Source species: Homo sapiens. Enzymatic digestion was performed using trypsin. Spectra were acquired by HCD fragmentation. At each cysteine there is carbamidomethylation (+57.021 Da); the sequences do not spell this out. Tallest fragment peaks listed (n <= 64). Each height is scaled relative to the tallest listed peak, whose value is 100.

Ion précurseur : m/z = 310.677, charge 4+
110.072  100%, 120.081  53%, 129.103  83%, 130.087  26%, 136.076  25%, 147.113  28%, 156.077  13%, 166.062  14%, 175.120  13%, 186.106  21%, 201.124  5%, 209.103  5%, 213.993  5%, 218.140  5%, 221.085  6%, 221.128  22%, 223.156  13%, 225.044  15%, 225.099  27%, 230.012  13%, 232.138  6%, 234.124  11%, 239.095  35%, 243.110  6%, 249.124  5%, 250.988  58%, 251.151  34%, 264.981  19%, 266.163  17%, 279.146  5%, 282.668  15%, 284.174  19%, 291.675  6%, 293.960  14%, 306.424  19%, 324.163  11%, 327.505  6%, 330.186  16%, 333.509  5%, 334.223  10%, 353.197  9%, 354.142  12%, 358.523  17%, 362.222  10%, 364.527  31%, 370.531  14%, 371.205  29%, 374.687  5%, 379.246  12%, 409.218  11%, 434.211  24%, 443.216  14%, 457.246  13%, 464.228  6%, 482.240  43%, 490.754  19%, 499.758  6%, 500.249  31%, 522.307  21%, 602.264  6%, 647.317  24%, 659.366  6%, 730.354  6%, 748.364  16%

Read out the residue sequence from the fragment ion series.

Neutral precursor mass: 1238.679 Da, from m/z 310.677 at charge 4+.

The y ions, taken from the C-terminus, build up from water plus a proton (19.018):
y1 147.113: +128.095 = K
y2 284.174: +137.061 = H
y3 371.205: +87.031 = S
y4 500.249: +129.044 = E
y5 647.317: +147.068 = F
y6 748.364: +101.047 = T
Last y ion to whole peptide (MH+): 491.32 = unidentified residues

So far the sequence reads <491.32>TFESHK, with masses in place of the unread parts.

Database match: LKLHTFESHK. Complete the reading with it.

The gap of 491.32 is LKLH, calculated 491.322.
Peptide mass: 1238.677 Da (calculated).

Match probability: 99%
Identified fragments: 110.072 = immonium H | 129.103 = y1-H2O | 120.081 = immonium F | 482.240 = y4-H2O | 251.151 = internal-LH | 500.249 = y4 | 371.205 = y3 | 147.113 = y1 | 225.099 = internal-SH | 130.087 = y1-NH3 | 434.211 = y7-H2O++ | 647.317 = y5 | 221.128 = internal-TF-CO | 186.106 = y3++ | 306.424 = precursor-NH3++++ | 284.174 = y2 | 490.754 = y8-H2O++ | 266.163 = y2-H2O | 748.364 = y6 | 443.216 = y7++ | 223.156 = internal-LH-CO | 354.142 = internal-ESH | 379.246 = internal-KLH | 324.163 = y5++ | 353.197 = y3-H2O | 499.758 = y8++ | 730.354 = y6-H2O | 249.124 = internal-TF | 333.509 = y8+++ | 374.687 = y6++